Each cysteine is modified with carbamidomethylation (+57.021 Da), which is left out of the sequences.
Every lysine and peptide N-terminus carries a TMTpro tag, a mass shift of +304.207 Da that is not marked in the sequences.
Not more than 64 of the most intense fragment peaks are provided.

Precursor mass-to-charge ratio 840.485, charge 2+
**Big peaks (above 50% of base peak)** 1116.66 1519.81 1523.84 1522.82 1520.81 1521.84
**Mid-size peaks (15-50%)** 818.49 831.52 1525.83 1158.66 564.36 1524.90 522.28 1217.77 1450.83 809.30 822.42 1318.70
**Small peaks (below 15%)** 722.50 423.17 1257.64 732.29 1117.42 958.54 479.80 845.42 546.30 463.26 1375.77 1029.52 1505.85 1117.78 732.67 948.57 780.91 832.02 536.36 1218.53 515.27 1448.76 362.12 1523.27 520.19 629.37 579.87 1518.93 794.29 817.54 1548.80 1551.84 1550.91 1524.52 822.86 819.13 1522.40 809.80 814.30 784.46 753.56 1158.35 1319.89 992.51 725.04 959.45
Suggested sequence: GTTPALIAEVFTR
Est. probability: 0.99
Formula: C70[13C]7H127N17[15N]2O22
Explained intensity: 38%
Cleavages seen: 10 of 12
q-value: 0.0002
Neutral mass: 1678.955 Da
Explained peaks: y3 (423.17), y4 (522.28), y6 (722.50), y8 (948.57), y10 (1116.66), y11 (1217.77), y12 (1318.70), b1 (362.12), b2 (463.26), b3 (564.36), b5 (732.29), b6 (845.42), b7 (958.54), b8 (1029.52), b9 (1158.66), b10 (1257.64), b12 (1505.85), b3-H2O (546.30), a3 (536.36), prec-H2O++ (831.52), b7 isotope (959.45), y12 isotope (1319.89)

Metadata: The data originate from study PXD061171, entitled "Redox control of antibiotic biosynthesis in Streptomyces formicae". Derived from Streptomyces formicae. Peptides were produced with trypsin as the protease. The spectra come from Orbitrap Eclipse, and fragmentation was by CID. Fragment masses are of low resolution, good to about 0.5 m/z.